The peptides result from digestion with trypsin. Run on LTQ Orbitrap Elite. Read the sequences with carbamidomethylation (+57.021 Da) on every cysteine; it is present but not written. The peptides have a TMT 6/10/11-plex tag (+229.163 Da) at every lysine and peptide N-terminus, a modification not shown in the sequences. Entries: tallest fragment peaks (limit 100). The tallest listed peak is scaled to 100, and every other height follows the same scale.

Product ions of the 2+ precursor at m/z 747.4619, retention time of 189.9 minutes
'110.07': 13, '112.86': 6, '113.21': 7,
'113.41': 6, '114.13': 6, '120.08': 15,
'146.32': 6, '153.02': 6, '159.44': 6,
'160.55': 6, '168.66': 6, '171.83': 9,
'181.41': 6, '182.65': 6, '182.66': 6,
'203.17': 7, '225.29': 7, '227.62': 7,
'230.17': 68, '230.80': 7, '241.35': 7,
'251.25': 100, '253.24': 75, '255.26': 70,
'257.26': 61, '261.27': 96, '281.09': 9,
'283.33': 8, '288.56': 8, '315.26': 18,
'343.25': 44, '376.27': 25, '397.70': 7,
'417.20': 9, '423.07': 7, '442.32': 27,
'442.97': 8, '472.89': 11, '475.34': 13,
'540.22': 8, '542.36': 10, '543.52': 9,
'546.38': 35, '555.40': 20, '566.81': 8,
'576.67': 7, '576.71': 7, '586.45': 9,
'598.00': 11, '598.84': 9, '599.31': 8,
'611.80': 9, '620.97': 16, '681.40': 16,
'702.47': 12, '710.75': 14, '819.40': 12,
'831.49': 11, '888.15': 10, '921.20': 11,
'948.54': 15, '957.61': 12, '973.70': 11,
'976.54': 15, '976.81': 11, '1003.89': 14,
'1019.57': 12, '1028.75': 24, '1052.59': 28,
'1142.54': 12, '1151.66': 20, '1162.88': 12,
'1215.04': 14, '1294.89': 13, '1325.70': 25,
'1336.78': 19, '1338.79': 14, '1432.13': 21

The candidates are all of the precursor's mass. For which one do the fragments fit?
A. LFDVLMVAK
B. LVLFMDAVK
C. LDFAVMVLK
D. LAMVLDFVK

The answer is B. Matches (b and y ions) = 5 for A, 11 for B, 3 for C and 5 for D.

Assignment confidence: 0.99
Matched peaks: y1 376.27, y2 475.34, y3 546.38, y7 1052.59, y8 1151.66, b1 343.25, b2 442.32, b3 555.40, b4 702.47, b6 948.54, b7 1019.57, a1 315.26, immonium F 120.08, whole tag 230.17